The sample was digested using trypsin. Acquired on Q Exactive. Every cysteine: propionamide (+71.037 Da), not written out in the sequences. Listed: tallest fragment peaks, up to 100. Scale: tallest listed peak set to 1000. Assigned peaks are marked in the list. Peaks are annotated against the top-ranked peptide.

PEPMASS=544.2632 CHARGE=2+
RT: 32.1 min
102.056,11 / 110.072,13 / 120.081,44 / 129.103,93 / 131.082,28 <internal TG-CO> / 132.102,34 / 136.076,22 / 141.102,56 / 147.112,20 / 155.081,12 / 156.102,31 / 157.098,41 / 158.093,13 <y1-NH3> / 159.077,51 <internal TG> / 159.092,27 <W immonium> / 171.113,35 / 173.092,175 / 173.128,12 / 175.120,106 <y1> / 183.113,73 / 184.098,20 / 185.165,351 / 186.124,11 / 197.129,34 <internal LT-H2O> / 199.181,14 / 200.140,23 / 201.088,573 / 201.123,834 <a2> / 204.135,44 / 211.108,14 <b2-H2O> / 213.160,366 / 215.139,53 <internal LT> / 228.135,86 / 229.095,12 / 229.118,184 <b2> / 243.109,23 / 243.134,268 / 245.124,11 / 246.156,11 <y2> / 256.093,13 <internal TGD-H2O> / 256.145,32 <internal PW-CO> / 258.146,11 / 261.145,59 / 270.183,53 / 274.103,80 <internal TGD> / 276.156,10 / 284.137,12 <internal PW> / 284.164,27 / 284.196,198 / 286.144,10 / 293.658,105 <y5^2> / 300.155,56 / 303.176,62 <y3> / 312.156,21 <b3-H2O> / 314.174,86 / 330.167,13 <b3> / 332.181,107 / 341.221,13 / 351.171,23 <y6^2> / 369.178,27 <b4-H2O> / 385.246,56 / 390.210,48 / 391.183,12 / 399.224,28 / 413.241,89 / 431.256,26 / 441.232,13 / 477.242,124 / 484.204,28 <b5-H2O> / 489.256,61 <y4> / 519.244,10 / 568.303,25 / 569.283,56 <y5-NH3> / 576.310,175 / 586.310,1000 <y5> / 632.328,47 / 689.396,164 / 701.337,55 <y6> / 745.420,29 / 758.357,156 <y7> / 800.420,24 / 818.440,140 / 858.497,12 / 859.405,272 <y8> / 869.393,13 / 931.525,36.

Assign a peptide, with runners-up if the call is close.
DLTGDPWGAR - almost certain, 99%

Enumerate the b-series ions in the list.
b2 and b3.

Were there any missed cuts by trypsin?
None present.

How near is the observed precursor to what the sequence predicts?
Against the calculated m/z of 544.2620, the error is +2.2 ppm.